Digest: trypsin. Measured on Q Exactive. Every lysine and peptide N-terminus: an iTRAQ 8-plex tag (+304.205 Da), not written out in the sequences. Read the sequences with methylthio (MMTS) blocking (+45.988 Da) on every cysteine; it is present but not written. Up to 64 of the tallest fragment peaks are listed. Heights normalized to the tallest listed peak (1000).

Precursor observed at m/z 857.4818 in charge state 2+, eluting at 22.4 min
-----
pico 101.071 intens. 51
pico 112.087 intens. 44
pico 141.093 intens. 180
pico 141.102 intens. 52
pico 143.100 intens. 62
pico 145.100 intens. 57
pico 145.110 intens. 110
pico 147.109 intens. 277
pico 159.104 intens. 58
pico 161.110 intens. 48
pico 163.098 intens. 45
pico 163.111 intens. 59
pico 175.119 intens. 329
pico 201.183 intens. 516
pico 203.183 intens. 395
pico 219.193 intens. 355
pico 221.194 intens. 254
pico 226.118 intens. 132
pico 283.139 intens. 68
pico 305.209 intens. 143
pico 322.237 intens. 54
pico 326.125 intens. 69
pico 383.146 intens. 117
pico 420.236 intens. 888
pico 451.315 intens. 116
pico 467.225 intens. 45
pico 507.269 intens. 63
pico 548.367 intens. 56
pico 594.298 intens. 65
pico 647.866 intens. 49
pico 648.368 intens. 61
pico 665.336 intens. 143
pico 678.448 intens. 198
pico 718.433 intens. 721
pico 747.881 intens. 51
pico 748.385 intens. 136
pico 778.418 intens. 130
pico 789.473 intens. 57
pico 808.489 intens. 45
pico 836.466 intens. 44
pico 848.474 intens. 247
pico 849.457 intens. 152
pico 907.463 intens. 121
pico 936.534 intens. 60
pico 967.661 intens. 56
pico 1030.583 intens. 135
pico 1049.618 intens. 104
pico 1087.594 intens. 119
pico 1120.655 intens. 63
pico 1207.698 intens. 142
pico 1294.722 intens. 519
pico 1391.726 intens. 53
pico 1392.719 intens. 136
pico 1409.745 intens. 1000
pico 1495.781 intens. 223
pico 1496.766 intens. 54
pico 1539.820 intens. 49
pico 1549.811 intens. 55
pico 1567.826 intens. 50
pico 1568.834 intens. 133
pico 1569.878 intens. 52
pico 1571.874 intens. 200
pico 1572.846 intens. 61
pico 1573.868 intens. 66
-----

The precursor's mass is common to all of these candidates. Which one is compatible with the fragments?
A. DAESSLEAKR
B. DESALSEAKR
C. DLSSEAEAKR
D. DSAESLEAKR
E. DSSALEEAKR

Answer: E

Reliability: 99%
Marked peaks: {"175.119": "y1", "678.448": "y3", "936.534": "y5", "1049.618": "y6", "1120.655": "y7", "1207.698": "y8", "1294.722": "y9", "647.866": "y9 2+", "420.236": "b1", "507.269": "b2", "594.298": "b3", "665.336": "b4", "778.418": "b5", "907.463": "b6", "1539.820": "b9", "789.473": "y4-H2O", "848.474": "p-H2O 2+", "112.087": "imm(R-NH3)", "305.209": "intact tag", "648.368": "y9 2+ 13C"}